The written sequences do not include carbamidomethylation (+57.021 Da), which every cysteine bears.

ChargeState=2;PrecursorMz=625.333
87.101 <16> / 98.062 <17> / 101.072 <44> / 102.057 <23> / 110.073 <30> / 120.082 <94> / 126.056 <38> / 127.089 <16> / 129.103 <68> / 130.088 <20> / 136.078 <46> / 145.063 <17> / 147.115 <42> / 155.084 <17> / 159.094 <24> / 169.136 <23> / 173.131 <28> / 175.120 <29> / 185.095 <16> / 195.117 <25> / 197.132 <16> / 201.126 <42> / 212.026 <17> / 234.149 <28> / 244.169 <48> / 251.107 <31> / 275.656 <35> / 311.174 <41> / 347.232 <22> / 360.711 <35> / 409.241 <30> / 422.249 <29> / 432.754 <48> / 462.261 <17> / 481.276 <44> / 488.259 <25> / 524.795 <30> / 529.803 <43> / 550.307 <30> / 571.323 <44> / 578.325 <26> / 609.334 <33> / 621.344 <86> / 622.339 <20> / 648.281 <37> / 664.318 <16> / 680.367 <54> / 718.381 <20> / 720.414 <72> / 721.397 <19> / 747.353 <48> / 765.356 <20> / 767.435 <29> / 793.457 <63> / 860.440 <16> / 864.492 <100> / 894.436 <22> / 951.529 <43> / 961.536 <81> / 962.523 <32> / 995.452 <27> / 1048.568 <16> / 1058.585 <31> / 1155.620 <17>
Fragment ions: 147.115 y1 +K; 234.149 y2 +S; 347.232 y3 +L; 462.261 y4 +D; 609.334 y5 +F; 680.367 y6 +A; 793.457 y7 +L; 864.492 y8 +A; 432.754 y8++; 951.529 y9 +S; 1048.568 y10 +P; 524.795 y10++; 145.063 b2 +SG; 129.103 y1-H2O; 130.088 y1-NH3; 120.082 imm(F)
Possible identities: {"SGGPSALAFDLSK": "99%"}
Elemental formula: C55H88N14O19; Intensity explained: 31%; Bond coverage: 11 of 12; Termini: one end was not made by the enzyme

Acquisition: The sample derives from Homo sapiens. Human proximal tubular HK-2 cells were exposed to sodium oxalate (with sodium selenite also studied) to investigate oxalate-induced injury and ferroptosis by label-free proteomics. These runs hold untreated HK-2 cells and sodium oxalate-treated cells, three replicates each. Recorded for this sample: strain: HK-2; material: cells. Digested with trypsin. Instrument = Q Exactive; fragmentation = HCD.